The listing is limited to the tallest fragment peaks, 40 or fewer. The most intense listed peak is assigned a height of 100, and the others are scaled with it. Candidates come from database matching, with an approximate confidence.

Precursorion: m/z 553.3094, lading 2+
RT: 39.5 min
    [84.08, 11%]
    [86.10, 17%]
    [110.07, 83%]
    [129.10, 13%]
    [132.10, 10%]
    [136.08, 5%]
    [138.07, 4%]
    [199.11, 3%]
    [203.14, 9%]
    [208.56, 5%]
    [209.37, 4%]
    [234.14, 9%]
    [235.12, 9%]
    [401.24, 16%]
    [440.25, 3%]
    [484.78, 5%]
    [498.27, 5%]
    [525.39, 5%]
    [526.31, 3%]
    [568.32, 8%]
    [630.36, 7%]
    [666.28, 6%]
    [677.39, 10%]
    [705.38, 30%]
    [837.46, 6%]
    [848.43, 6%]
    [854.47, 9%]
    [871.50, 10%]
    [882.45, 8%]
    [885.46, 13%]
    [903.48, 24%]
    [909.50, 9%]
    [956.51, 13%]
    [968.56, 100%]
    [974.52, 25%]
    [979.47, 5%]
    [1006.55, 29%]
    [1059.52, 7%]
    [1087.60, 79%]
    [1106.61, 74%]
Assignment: HPNRTVPTAL
Probability correct: 99%
Mods: none; Formula: C48H80N16O14; Calculated mass: 1104.6040 Da; Bond coverage: 5 of 9; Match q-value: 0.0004; From protein: Protein CNPPD1 (CNPPD1, Q9BV87); Position in protein: 354-363; Precursor neutral mass: 1104.604 Da; Stretches of unproven order: N3-V6, P7-T8
Marked peaks: 968.56 y9+, 110.07 immonium H, 705.38 b6+, 974.52 b9+, 903.48 b8+, 86.10 immonium L/I, 401.24 y4+, 956.51 b9-H2O+, 871.50 y8+, 132.10 y1+, 677.39 a6+, 235.12 b2+, 203.14 y2+, 854.47 y8-NH3+, 568.32 internal PNRTV, 484.78 y9++, 199.11 internal PT

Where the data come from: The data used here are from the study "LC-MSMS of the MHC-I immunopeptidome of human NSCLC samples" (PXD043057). organism=Homo sapiens. Sample conditions: material: lung tumor tissue; clinical group: non-small cell lung carcinoma; extract: MHC class I immunoprecipitation (W6/32), eluted peptides. The peptides under study were measured in the absence of a protease digestion step. Instrument | orbitrap.